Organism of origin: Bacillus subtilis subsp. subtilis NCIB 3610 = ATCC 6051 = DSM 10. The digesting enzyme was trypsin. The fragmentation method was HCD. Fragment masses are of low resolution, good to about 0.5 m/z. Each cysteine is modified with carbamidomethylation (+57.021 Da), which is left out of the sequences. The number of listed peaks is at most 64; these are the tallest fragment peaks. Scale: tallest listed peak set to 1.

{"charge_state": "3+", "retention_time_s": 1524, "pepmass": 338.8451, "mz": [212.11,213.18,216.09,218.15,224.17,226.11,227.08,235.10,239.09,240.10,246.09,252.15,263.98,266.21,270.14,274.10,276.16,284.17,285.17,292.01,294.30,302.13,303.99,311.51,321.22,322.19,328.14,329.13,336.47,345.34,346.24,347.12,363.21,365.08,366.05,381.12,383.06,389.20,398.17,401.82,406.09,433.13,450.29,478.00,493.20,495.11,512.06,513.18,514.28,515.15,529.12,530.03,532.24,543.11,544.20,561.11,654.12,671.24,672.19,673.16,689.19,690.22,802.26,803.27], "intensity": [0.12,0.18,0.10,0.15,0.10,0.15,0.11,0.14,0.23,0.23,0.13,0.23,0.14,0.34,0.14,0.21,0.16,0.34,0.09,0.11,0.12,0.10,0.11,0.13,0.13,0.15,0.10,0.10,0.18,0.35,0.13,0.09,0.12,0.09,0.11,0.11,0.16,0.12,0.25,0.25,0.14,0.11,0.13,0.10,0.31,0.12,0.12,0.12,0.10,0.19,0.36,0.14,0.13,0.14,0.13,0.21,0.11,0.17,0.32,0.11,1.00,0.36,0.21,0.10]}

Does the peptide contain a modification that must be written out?
Negative.

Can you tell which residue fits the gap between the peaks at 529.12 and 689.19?
Subtraction gives 160.07, which matches the residue mass of cysteine (C) with carbamidomethylation (160.03).

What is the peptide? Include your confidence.
VLLCMNHK (near certain)

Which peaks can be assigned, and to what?
y5 (689.19), y4 (529.12), y5 13C (690.22), y5++ (345.34), y2 (284.17), y2-H2O (266.21), y3 (398.17), y6++ (401.82), y6 (802.26), b2 (213.18), y4 13C (530.03), y6 13C (803.27)

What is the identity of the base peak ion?
m/z: 689.19 | Ion: y5 | Description: the last 5 residues (CMNHK), charge 1+

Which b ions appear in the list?
b2.

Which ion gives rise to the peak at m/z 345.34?
You are looking at y5++ at m/z 345.34, which corresponds to the last 5 residues (CMNHK), charge 2+.